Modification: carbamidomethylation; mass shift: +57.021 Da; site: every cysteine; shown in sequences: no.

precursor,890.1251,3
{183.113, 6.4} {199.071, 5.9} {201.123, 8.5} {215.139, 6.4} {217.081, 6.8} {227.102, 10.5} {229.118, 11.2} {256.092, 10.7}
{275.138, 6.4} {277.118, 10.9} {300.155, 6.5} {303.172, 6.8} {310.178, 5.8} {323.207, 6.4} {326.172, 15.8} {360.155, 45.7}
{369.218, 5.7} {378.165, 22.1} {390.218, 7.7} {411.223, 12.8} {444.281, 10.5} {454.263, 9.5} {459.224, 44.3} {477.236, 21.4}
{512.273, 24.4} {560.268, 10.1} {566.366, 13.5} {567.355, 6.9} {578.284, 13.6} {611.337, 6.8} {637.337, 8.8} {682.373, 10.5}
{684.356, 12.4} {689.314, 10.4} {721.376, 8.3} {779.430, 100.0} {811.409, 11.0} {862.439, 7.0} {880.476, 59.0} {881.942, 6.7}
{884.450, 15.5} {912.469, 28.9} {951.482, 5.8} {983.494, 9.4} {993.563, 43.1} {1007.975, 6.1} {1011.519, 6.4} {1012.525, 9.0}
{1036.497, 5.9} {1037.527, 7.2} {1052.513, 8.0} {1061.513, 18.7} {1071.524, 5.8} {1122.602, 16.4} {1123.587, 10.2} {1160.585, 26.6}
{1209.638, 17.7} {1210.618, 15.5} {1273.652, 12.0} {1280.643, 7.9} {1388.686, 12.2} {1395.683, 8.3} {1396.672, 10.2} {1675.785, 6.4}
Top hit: [Formyl]-TFTVTEKPEVIDASELTPAVTTYK, moderate, 80%; else T[Formyl]FTVTEKPEVIDASELTPAVTTYK, very weak, 5%; else anything else, very weak, 15%
Protein: Immunoglobulin G-binding protein G (spg, P06654)
Location: 277-300
Organism: Streptococcus sp.
Fragment assignments (first sequence):
mz,ion
183.113,int TV-H2O
199.071,int SE-H2O
201.123,int TV
215.139,int LT
217.081,int SE
227.102,int PE
229.118,int EV
277.118,b2
300.155,int IDA
310.178,y2
326.172,int PEV
360.155,b3-H2O
378.165,b3
390.218,y7++
411.223,y3
454.263,int KPEV
459.224,b4-H2O
477.236,b4
512.273,y4
560.268,b5-H2O
578.284,b5
611.337,y5
637.337,b11++
682.373,y6
689.314,b6-H2O
779.430,y7
880.476,y8
884.450,precursor-NH3+++
993.563,y9
1037.527,y19-NH3++
1061.513,b9
1122.602,y10
1160.585,b10
1209.638,y11
1273.652,b11
1388.686,b12
1395.683,y13
1675.785,b15

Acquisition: Sample from Mus musculus. The digest was prepared with trypsin. Recorded with HCD fragmentation (instrument: Q Exactive HF).